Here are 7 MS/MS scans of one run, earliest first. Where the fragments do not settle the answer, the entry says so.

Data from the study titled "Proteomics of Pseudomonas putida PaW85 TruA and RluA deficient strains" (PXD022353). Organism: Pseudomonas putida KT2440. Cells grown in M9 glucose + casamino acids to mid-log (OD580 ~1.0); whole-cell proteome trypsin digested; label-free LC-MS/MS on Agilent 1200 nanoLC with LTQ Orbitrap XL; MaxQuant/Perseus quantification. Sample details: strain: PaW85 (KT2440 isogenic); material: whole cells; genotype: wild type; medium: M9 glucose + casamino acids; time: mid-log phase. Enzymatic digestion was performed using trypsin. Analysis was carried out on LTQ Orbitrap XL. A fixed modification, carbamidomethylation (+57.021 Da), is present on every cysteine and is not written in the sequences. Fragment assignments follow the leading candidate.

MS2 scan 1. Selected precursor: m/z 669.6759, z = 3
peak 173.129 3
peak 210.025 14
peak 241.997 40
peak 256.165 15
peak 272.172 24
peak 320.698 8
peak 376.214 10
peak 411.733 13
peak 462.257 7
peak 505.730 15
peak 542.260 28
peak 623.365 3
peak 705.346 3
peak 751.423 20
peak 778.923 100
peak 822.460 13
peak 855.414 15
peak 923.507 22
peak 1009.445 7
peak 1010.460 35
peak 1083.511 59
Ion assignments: y8 = 855.414; y10 +PM = 1083.511; y10^2 = 542.260; b7 = 623.365; b8 +Q = 751.423; b8^2 = 376.214; b9 +A = 822.460; b9^2 = 411.733; b10 +T = 923.507; b10^2 = 462.257
Suggested sequence: ARLPAGGQATPMSYTGKDGK via the M+1 peak
Estimated confidence: tentative
Other possibilities: ARLPAGGQATPMTYSGKDGK via the M+1 peak - tentative
The fragments do not clearly separate these candidates.

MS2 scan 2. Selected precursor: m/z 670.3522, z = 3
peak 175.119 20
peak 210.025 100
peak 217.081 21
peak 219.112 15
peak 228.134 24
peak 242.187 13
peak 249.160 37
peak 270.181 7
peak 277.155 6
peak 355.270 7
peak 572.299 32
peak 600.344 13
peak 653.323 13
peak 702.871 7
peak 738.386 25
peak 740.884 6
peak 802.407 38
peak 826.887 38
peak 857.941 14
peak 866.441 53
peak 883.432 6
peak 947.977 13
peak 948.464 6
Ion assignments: y1 +R = 175.119; y11^2 = 702.871; y12^2 +A = 738.386; y13^2 +Q = 802.407; y14^2 +Q = 866.441; y15^2 +Y = 947.977; b2 +IY = 277.155; y14-NH3^2 = 857.941; a2 = 249.160; int. AF = 219.112; int. LK = 242.187
Suggested sequence: IYQQAFNELKQADQRR via the M+1 peak
Estimated confidence: good
Other possibilities: nothing close
Theoretical neutral mass: 2007.0286 Da

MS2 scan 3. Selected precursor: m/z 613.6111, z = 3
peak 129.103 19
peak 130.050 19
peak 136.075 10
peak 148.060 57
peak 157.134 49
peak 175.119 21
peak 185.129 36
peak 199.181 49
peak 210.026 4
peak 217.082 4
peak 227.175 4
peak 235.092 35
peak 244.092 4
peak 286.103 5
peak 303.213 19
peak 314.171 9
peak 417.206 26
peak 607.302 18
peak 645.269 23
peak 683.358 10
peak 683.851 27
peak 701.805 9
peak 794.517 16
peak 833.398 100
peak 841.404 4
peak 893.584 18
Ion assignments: y1 +E = 148.060; y2 +S = 235.092; b2 +AL = 185.129; b3 +E = 314.171; b11^2 = 645.269; b12^2 +L = 701.805; y1-H2O = 130.050; y2-H2O = 217.082; a2 = 157.134; int. LL-CO = 199.181; int. LL = 227.175
Suggested sequence: ALEMM[Oxidation]DKHAMDLLSSE via the M+2 peak
Estimated confidence: speculative
Other possibilities: ALEMMDKHAM[Oxidation]DLLSSE via the M+2 peak - speculative; ALEM[Oxidation]MDKHAMDLLSSE via the M+2 peak - speculative
The fragments leave the site open.

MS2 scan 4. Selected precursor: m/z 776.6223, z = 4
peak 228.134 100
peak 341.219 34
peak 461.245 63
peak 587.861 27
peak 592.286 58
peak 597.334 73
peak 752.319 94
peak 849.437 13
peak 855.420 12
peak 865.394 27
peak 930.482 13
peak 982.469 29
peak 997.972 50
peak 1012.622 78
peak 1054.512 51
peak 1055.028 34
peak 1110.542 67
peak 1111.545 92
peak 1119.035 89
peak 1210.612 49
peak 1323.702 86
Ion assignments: y4 = 461.245; y5 +M = 592.286; y6 +C = 752.319; y7 +I = 865.394; b19^2 = 997.972; b20^2 +L = 1054.512; b21^2 +E = 1119.035
Suggested sequence: AGDYDAESGKAYTARPVIELEICMGQTR via the M+2 peak
Estimated confidence: tentative
Other possibilities: nothing close

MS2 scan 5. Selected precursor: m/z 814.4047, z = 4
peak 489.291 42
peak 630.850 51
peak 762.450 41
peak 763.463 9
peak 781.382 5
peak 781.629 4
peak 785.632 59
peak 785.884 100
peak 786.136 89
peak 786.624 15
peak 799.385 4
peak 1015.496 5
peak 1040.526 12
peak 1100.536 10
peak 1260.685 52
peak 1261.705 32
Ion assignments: y6 = 762.450; y8^2 +SK = 489.291; y11 +PAD = 1260.685; y11^2 = 630.850; y28^4 = 785.632; y28^4 M+1 = 785.884; y28^4 M+2 = 786.136
Suggested sequence: LPGSDNWETFNAGDKFNVPADSKFQLQVK via the M+2 peak
Estimated confidence: tentative
Other possibilities: nothing close

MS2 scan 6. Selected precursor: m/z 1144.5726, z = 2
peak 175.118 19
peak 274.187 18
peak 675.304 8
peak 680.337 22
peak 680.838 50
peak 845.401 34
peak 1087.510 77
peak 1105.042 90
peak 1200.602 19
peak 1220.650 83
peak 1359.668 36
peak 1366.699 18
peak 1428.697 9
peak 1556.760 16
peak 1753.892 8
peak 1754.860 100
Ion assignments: y1 +R = 175.118; y6 = 675.304; y8 +GL = 845.401; y10 +NQ = 1087.510; y11 +L = 1200.602; y13 +DL = 1428.697; y14 +Q = 1556.760
Suggested sequence: LLQDNFQDLLNQGLEQGGER via the M+1 peak
Estimated confidence: good
Other possibilities: nothing close
Theoretical neutral mass: 2286.1240 Da

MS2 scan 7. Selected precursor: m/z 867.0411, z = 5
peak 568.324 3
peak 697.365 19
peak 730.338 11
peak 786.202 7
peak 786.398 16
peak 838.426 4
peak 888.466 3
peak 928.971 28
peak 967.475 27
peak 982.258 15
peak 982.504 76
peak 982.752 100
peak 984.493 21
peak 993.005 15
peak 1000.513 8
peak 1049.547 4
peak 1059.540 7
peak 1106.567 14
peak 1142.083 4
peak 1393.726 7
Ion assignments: y8 = 888.466; y16^2 = 928.971; y17^2 +Q = 993.005; y18^2 +L = 1049.547; y19^2 +N = 1106.567; y20^2 +A = 1142.083; b10^2 = 568.324; b12 +EE = 1393.726; b12^2 = 697.365; b15^2 +PNA = 838.426; b17^2 +EE = 967.475; b19^2 +LA = 1059.540; y17-NH3^2 = 984.493
Suggested sequence: KPGHFVWIGLEEPNAEELANLQSQFNLHELAIEDALEK via the M+2 peak
Estimated confidence: good
Other possibilities: nothing close
Theoretical neutral mass: 4328.1754 Da